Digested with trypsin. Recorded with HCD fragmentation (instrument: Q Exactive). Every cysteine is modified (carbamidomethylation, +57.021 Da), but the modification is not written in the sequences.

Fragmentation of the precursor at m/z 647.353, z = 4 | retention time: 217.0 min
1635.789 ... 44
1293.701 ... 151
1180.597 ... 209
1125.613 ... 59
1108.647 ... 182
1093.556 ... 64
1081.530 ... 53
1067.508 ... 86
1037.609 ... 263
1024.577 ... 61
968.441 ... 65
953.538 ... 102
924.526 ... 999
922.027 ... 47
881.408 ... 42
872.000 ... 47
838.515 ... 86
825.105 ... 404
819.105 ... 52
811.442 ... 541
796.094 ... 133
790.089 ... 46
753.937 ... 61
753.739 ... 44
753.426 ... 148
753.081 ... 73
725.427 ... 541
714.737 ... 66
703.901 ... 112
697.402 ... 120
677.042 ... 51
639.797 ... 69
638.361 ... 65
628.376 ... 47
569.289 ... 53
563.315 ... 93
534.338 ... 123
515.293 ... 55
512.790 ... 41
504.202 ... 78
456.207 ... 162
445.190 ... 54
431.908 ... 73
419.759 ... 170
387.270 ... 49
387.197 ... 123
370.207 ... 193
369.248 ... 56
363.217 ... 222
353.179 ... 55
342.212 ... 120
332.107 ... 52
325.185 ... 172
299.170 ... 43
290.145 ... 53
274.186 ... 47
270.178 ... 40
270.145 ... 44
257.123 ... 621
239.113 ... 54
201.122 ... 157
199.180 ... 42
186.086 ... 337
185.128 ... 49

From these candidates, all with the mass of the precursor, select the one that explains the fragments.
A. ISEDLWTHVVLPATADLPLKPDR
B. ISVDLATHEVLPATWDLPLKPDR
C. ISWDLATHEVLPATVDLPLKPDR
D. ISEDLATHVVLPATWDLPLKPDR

Choose A, ISEDLWTHVVLPATADLPLKPDR.

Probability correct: 0.99
Interpreted peaks: 201.122 = b2, 239.113 = int(TH), 270.145 = int(PAT), 290.145 = y2, 332.107 = int(SED), 363.217 = y6(2+), 387.197 = y3, 419.759 = y7(2+), 431.908 = y12(3+), 445.190 = b4, 456.207 = int(PATAD), 512.790 = y9(2+), 515.293 = y4, 563.315 = y10(2+), 569.289 = int(PATADL), 628.376 = y5, 677.042 = y18(3+), 703.901 = y13(2+), 714.737 = y19(3+), 725.427 = y6, 753.081 = y20(3+), 796.094 = y21(3+), 825.105 = y22(3+), 838.515 = y7, 922.027 = y17(2+), 953.538 = y8, 1024.577 = y9, 1081.530 = b9, 1125.613 = y10, 1180.597 = b10, 1293.701 = precursor(2+)